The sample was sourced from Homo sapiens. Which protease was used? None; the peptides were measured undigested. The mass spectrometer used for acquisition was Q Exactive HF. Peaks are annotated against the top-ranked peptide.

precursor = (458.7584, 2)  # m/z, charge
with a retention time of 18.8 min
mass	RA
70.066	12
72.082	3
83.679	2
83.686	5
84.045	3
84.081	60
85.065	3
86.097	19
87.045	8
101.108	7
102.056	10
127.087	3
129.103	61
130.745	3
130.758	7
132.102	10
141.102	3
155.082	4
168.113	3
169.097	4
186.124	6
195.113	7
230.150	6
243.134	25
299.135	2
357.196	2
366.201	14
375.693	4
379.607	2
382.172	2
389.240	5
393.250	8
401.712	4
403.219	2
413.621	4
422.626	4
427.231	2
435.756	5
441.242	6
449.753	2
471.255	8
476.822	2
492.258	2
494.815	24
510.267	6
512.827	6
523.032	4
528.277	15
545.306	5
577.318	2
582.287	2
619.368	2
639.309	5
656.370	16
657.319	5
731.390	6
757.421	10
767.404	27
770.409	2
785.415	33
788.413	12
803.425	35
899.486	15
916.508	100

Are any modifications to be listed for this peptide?
None.

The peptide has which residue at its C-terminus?
It is leucine or isoleucine (L/I).

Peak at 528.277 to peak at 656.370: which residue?
The residue mass of lysine (K) is 128.095, which matches the gap of 128.093.

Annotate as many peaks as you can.
132.102 = y1 +L; 389.240 = y3 +KE; 577.318 = y5 +ST; 731.390 = y7 +PG; 366.201 = y7++; 788.413 = y8 +G; 186.124 = b2 +KG; 427.231 = b5 +PGS; 528.277 = b6 +T; 656.370 = b7 +K; 785.415 = b8 +E; 243.134 = y2-H2O; 357.196 = y7-H2O++; 770.409 = y8-H2O; 168.113 = b2-H2O; 169.097 = b2-NH3; 510.267 = b6-H2O; 767.404 = b8-H2O; 101.108 = a1; 757.421 = a8; 449.753 = precursor-H2O++; 916.508 = precursor; 299.135 = int GPGS; 471.255 = int PGSTK; 70.066 = Imm-P; 84.045 = Imm-E-H2O; 84.081 = Imm-K-NH3; 86.097 = Imm-L/I; 102.056 = Imm-E

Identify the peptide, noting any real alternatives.
KGPGSTKEL [99%]